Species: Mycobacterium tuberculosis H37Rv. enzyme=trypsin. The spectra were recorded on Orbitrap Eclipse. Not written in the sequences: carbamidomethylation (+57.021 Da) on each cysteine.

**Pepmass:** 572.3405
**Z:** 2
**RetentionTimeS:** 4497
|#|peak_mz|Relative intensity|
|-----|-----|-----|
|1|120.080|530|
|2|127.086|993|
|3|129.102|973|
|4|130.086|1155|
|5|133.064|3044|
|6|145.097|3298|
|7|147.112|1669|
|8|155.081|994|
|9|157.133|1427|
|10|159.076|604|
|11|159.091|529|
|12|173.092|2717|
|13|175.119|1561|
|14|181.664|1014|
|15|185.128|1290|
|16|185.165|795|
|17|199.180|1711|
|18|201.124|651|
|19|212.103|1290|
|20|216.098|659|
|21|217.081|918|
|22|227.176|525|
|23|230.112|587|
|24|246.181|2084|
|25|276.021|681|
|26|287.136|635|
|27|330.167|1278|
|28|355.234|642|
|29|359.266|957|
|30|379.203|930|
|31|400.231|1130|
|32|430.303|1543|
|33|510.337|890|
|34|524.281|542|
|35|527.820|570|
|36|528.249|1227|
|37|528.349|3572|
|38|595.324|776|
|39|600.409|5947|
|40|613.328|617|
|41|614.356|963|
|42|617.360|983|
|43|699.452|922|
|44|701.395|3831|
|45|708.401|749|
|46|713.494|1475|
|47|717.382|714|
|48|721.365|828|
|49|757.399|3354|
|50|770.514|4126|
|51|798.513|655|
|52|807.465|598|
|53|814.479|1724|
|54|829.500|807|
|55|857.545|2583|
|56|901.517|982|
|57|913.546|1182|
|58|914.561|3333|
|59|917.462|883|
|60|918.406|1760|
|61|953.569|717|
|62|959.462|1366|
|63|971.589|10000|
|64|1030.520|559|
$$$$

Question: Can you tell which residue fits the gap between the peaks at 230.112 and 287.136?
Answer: Peak-to-peak difference 57.024; matches glycine (G), residue mass 57.021.

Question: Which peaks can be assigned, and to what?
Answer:
  147.11 y1
  246.18 y2
  359.27 y3
  430.30 y4
  600.41 y6
  713.49 y7
  770.51 y8
  857.55 y9
  914.56 y10
  971.59 y11
  173.09 b2
  230.11 b3
  287.14 b4
  129.10 y1-18
  130.09 y1-17
  953.57 y11-18
  527.82 y12-18(2+)
  155.08 b2-18
  212.10 b3-18
  145.10 a2
  157.13 internal-LA-28
  159.08 internal-TG
  185.13 internal-LA
  216.10 internal-TGG
  355.23 internal-LGLA

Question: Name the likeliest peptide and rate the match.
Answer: ATGGSGLGLAIVK 0.99
Likely interfering peptide: TDLLSTLPQR/2 at m/z 572.32, with y1 175.12, b2 217.08, b3 330.17, y3 400.23, y6 701.40, y7 814.48